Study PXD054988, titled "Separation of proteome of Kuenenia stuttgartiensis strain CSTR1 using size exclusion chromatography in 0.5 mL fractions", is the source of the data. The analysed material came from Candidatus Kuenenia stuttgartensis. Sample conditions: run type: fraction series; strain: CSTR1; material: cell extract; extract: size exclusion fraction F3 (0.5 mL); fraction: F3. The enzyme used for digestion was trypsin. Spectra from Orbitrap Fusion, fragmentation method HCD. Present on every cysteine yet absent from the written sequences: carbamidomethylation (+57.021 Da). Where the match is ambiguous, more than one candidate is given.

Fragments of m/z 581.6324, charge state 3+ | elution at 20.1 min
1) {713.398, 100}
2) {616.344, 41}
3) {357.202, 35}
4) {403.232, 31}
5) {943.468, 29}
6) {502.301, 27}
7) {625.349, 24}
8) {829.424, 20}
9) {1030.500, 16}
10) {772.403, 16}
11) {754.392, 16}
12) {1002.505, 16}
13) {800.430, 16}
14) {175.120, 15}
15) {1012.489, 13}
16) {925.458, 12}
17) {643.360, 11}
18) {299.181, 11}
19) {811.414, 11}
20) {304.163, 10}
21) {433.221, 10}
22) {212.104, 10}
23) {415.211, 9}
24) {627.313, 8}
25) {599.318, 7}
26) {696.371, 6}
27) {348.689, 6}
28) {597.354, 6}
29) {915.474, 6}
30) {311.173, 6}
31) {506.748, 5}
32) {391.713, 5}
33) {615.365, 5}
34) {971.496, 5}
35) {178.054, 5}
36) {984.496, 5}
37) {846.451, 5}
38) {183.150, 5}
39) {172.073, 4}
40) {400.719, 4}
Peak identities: y6 at 713.40, y5 at 616.34, y6^2 at 357.20, y3 at 403.23, b8 at 943.47, y4 at 502.30, b5-H2O at 625.35, b7 at 829.42, b9 at 1030.50, b6 at 772.40, b6-H2O at 754.39, a9 at 1002.51, y7 at 800.43, y1 at 175.12, b9-H2O at 1012.49, b8-H2O at 925.46, b5 at 643.36, b7-H2O at 811.41, y2 at 304.16, b3 at 433.22, internal PN at 212.10, y5-NH3 at 599.32, y6-NH3 at 696.37, y6-NH3^2 at 348.69, a8 at 915.47, internal PNV at 311.17, b9-H2O^2 at 506.75, y7-H2O^2 at 391.71, a5 at 615.37, y9 at 971.50, internal GN at 172.07, y7^2 at 400.72
Peptide matches:
- EFRPIEGNSPNVVER | 0.99
Modifications: none | Formula: C75H119N23O25 | Intensity explained: 91% | Bonds covered: 11 of 14 | From protein: ATP synthase subunit alpha (atpA, Q1Q3H2) | Neutral mass: 1741.875 Da | Residues the ladder does not order: E1-R3, P4-I5